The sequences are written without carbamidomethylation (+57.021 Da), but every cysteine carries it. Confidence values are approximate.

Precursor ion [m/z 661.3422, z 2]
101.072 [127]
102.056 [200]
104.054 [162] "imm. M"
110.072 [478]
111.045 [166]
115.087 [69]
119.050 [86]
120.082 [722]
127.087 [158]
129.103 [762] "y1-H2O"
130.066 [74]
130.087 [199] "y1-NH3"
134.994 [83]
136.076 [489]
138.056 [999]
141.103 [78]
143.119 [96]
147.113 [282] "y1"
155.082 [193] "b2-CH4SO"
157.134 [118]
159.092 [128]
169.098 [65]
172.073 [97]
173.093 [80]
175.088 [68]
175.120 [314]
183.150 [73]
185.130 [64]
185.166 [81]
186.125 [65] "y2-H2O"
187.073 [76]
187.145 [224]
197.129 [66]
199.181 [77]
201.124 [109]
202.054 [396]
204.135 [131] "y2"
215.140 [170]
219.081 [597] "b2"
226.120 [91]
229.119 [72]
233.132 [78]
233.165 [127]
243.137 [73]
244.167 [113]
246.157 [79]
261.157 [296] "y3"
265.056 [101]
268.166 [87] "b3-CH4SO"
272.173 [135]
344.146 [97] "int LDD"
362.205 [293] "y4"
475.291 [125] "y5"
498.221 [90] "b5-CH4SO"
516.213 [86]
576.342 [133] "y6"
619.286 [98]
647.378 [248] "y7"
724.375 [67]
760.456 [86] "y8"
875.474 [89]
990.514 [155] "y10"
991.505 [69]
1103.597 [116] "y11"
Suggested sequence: AM[Oxidation]LDDIATLTGGK, probability 99%
PTMs: oxidation on M2; Chemical formula: C55H96N14O21S; Intensity explained: 36%; Residues the ladder does not order: A1-M2

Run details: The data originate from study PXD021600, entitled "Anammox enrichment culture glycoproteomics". The study covers Candidatus Kuenenia stuttgartensis and Candidatus Brocadia sapporoensis. Sample conditions: material: enrichment culture biomass. The peptides result from digestion with trypsin. Instrument = Q Exactive; fragmentation = HCD.